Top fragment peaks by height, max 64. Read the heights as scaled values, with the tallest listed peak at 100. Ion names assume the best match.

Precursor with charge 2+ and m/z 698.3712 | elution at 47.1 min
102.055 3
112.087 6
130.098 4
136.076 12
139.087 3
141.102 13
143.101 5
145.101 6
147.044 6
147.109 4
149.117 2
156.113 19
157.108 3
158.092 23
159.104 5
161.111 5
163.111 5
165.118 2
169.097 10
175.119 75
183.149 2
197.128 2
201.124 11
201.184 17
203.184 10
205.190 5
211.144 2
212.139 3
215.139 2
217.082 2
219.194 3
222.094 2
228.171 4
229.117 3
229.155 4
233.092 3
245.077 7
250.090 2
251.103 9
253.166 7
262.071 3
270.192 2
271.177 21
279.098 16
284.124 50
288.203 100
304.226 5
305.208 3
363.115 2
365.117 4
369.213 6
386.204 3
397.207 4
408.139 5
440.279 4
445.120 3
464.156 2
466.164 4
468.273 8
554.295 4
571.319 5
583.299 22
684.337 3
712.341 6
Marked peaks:
- y1 +R, 175.119
- y2 +L, 288.203
- y5 +PAD, 571.319
- b1 +[iTRAQ8plex]-Y, 468.273
- b2 +D, 583.299
- b3 +E, 712.341
- y1-18, 157.108
- y1-17, 158.092
- y2-18, 270.192
- y2-17, 271.177
- y3-17, 386.204
- y5-17, 554.295
- a1, 440.279
- a3, 684.337
- internal PA-28, 141.102
- internal PA, 169.097
- internal IP-28, 183.149
- internal DL-28, 201.124
- internal IP, 211.144
- internal DE-28, 217.082
- internal DL, 229.117
- internal DE, 245.077
- internal PAD, 284.124
- internal IPAD, 397.207
- immonium E, 102.055
- immonium R-17, 112.087
- immonium Y, 136.076
- intact tag, 305.208
Peptide: [iTRAQ8plex]-YDEIPADLR, probability 99%
Modifications: an iTRAQ 8-plex tag on the N-terminus
Theoretical neutral mass: 1394.7348 Da
Precursor error: -5.0 ppm
Bond coverage: 6 of 8
Measured neutral mass: 1394.728 Da

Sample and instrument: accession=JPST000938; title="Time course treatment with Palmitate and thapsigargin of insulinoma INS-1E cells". The sample was taken from Rattus rattus. Sample conditions: material: INS-1E insulinoma cells; strain: INS-1E. Peptides were produced with trypsin as the protease. MS/MS on LTQ Orbitrap Velos, fragmentation by HCD.